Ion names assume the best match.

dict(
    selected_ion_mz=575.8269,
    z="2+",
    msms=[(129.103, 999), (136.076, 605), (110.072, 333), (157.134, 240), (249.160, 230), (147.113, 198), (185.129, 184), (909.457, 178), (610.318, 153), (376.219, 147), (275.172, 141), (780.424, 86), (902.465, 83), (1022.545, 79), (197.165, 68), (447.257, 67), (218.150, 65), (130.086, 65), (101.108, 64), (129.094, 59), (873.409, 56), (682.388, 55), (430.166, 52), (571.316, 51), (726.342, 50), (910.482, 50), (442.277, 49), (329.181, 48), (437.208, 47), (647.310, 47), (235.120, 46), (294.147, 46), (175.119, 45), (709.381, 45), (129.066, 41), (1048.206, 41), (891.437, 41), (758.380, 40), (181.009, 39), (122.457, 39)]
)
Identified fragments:
y1 147.113
y2 218.150
y3 275.172
y4 376.219
y5 447.257
y6 610.318
y7 709.381
y8 780.424
y9 909.457
y10 1022.545
y1-18 129.103
y1-17 130.086
a1 101.108
immonium Y 136.076
Best hit: KLEAVYATGAK
Probability: 99%
Alternative assignments: none
Formula: C52H87N13O16
Backbone bonds with an ion: 10 of 10
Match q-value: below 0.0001
Measured neutral mass: 1149.639 Da

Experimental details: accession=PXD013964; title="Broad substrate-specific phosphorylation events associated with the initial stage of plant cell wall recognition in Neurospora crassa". Taxonomy: Neurospora crassa. Protease used: trypsin. The experiment used Q Exactive as its mass spectrometer.